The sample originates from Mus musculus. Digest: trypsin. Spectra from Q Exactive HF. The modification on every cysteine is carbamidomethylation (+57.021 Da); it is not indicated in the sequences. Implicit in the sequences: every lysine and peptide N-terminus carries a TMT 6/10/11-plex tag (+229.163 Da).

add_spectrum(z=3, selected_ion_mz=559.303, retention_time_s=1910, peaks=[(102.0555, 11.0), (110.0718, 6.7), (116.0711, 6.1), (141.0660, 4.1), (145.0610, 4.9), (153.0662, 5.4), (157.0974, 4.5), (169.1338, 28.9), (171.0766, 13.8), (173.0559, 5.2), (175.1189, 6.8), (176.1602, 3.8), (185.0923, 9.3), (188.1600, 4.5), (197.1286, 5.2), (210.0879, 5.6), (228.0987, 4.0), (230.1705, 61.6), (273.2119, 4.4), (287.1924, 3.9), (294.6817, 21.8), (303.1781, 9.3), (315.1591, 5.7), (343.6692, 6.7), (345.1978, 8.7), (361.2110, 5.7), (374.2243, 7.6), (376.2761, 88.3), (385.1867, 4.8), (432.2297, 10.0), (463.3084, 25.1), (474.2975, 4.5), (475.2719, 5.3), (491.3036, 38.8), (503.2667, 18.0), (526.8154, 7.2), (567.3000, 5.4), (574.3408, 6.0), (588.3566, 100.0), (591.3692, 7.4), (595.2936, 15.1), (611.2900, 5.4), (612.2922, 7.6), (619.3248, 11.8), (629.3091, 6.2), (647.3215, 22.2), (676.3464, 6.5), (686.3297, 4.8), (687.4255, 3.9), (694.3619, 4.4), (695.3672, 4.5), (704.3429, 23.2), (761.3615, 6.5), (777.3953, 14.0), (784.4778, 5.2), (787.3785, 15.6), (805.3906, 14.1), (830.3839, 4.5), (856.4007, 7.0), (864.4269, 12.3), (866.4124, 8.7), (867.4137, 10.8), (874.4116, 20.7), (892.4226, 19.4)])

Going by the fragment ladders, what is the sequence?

The 3+ precursor ion, m/z 559.303, has neutral mass 1674.887 Da.

Starting from water plus a proton (19.018), the y series reads from the C-terminus:
y1 376.2761: +357.2583 = K(+229.16)
y2 491.3036: +115.0275 = D
y3 588.3566: +97.0530 = P
y4 687.4255: +99.0689 = V
y5 784.4778: +97.0523 = P
Step from the final y ion to the whole peptide (MH+): 891.42 = a stretch of undetermined residues

b ladder as read from the N-terminus, with a proton (1.007) as the base:
b1 287.1924: +286.1851 = G with the terminal +229.16
b2 374.2243: +87.0319 = S
b3 503.2667: +129.0424 = E
b5 647.3215: +144.0548 = tentatively G + S, order unknown
b6 704.3429: +57.0214 = G
b7 805.3906: +101.0477 = T
b8 892.4226: +87.0320 = S

From these steps alone: GSE[144.0548 Da]GTSPVPDK.

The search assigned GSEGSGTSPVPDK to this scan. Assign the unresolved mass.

144.0548: GS, 144.053 by calculation
Whole peptide: calculated 1674.883 Da, measured 1674.887.

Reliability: high, 99%
Peak annotations: 588.3566 = y3+, 376.2761 = y1+, 230.1705 = tag ion, 491.3036 = y2+, 169.1338 = internal PV-CO, 704.3429 = b6+, 647.3215 = b5+, 294.6817 = y3++, 874.4116 = b8-H2O+, 892.4226 = b8+, 503.2667 = b3+, 787.3785 = b7-H2O+, 805.3906 = b7+, 777.3953 = a7+, 864.4269 = a8+, 619.3248 = a5+, 102.0555 = immonium E, 185.0923 = internal SP, 374.2243 = b2+, 676.3464 = a6+, 629.3091 = b5-H2O+, 475.2719 = a3+, 784.4778 = y5+, 197.1286 = internal PV, 145.0610 = internal GS, 686.3297 = b6-H2O+, 157.0974 = internal SP-CO, 687.4255 = y4+, 287.1924 = b1+